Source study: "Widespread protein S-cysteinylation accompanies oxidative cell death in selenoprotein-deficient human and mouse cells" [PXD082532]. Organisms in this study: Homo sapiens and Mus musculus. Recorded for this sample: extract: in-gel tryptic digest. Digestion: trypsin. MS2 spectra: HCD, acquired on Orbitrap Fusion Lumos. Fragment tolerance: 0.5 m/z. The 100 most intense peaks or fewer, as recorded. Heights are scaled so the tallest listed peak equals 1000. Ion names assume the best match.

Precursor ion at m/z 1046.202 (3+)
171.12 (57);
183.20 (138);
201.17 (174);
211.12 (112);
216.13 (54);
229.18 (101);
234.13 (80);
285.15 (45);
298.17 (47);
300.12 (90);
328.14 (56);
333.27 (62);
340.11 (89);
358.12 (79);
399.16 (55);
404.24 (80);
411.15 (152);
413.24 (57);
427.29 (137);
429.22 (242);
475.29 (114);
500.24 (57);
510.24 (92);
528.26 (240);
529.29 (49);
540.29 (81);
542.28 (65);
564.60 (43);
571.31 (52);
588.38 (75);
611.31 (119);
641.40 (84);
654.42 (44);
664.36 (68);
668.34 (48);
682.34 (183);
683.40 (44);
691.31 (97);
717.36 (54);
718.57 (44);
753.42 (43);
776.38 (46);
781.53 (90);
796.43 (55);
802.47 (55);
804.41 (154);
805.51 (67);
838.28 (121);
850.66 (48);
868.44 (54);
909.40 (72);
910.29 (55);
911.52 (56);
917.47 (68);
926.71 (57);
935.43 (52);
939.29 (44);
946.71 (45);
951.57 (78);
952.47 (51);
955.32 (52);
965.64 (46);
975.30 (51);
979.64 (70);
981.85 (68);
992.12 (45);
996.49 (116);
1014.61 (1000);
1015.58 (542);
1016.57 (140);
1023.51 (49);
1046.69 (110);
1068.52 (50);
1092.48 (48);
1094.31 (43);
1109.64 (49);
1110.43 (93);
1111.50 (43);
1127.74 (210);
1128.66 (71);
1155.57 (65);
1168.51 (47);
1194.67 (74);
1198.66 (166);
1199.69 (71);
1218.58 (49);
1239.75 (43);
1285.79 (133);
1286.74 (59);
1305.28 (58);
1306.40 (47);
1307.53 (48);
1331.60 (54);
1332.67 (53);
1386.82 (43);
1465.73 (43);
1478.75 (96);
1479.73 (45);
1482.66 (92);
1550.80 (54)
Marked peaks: 201.17 (a_2+), 211.12 (b_2-H2O+), 216.13 (y_2-H2O+), 229.18 (b_2+), 234.13 (y_2+), 333.27 (y_3+), 340.11 (b_3-H2O+), 358.12 (b_3+), 404.24 (y_4+), 411.15 (b_4-H2O+), 427.29 (b_8++), 429.22 (b_4+), 475.29 (y_5+), 510.24 (b_5-H2O+), 528.26 (b_5+), 529.29 (b_5+ 13C), 588.38 (y_6+), 641.40 (b_6+), 717.36 (y_7+), 804.41 (y_8+), 805.51 (y_8+ 13C), 996.49 (b_18-H2O++), 1014.61 (y_10+), 1015.58 (y_10+ 13C), 1109.64 (y_11-H2O+), 1110.43 (b_20++), 1127.74 (y_11+), 1128.66 (y_11+ 13C), 1198.66 (y_12+), 1199.69 (y_12+ 13C), 1218.58 (b_10+), 1285.79 (y_13+), 1286.74 (y_13+ 13C), 1305.28 (y_24++), 1386.82 (y_14+), 1478.75 (b_12+), 1479.73 (b_12+ 13C)
Possible peptides:
- EVEAVIPDHC[Nethylmaleimide]IFASNTSALPISEIAAVSK	secure, 99%
Modified residues: N-ethylmaleimide on C10
Formula: C139H222N34O46S
Calculated monoisotopic mass: 3135.5798 Da
Explained intensity: 56%
Cleavages seen: 21 of 28
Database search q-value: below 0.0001
Protein match: Trifunctional enzyme subunit alpha, mitochondrial (HADHA, P40939)
Location: 461-489
Neutral mass: 3135.584 Da